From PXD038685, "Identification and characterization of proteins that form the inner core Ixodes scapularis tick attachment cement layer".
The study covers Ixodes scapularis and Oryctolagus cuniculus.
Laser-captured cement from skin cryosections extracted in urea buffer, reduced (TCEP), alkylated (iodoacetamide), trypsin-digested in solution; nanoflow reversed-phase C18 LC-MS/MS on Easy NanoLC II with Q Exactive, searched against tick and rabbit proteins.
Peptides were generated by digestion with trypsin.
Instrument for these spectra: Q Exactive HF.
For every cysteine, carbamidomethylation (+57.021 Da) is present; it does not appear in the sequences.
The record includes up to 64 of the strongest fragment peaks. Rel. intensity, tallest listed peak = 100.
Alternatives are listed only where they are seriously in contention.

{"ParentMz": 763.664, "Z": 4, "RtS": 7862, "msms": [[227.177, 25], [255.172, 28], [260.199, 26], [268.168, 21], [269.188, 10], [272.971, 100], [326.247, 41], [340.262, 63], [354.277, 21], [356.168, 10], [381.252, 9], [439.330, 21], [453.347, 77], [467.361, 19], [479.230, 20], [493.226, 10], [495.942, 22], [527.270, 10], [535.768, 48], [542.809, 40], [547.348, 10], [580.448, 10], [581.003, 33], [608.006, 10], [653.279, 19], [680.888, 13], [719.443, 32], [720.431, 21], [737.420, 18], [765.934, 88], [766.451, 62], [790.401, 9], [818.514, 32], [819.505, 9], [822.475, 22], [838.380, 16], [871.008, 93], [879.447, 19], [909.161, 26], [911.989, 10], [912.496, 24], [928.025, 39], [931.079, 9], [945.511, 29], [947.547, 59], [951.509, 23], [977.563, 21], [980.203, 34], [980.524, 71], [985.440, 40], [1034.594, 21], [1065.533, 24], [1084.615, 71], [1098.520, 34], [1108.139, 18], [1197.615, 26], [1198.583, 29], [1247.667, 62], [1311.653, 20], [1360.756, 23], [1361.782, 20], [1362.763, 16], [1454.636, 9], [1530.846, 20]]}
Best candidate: LSQDQEHFLVNPLGLLYHEVTASSLLK
Certainty: near certain, 99%
Elemental formula: C139H219N35O42
Bonds covered: 17 of 26
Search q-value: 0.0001
Order taken from the database: S2-H7, T21-A22, S23-L25, L26-K27
Peak labels:
260.199	y2
547.348	y5
719.443	y7
818.514	y8
947.547	y9
1084.615	y10
542.809	y10++
1247.667	y11
1360.756	y12
680.888	y12++
737.420	y13++
1530.846	y14
765.934	y14++
822.475	y15++
871.008	y16++
581.003	y16+++
928.025	y17++
977.563	y18++
980.203	y26+++
838.380	b7
985.440	b8
493.226	b8++
1098.520	b9
1197.615	b10
1311.653	b11
227.177	int(LL)
268.168	int(PLG)
381.252	int(PLGL)